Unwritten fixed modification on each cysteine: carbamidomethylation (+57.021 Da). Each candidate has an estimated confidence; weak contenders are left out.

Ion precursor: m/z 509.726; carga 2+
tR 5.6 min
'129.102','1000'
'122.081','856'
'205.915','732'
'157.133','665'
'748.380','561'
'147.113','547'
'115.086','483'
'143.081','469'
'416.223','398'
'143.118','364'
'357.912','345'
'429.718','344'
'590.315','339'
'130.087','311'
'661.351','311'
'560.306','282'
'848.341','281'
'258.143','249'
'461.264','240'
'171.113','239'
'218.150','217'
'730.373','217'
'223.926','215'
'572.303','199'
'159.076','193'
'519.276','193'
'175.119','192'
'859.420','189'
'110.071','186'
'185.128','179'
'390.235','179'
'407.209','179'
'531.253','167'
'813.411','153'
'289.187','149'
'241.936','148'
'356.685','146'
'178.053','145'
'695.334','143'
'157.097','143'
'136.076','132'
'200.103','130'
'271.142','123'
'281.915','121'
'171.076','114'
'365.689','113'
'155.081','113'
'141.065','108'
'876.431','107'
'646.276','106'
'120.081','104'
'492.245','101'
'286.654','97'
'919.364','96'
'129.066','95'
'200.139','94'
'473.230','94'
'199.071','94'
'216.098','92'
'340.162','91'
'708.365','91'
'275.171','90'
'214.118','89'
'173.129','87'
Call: VASDDDPSGR - probable, 90%
Explained intensity: 14%
Bonds covered: 7 of 9
Assignments: 143.12 (a2) | 171.11 (b2) | 175.12 (y1) | 258.14 (b3) | 416.22 (y4) | 531.25 (y5) | 646.28 (y6) | 848.34 (y8) | 919.36 (y9)

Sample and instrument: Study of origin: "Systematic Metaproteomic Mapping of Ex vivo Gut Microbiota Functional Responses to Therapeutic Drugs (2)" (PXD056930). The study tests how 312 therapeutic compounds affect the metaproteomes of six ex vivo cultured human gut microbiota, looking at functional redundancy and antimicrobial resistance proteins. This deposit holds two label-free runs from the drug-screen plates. enzyme=trypsin. How were the spectra acquired? On Orbitrap Exploris 480, using HCD.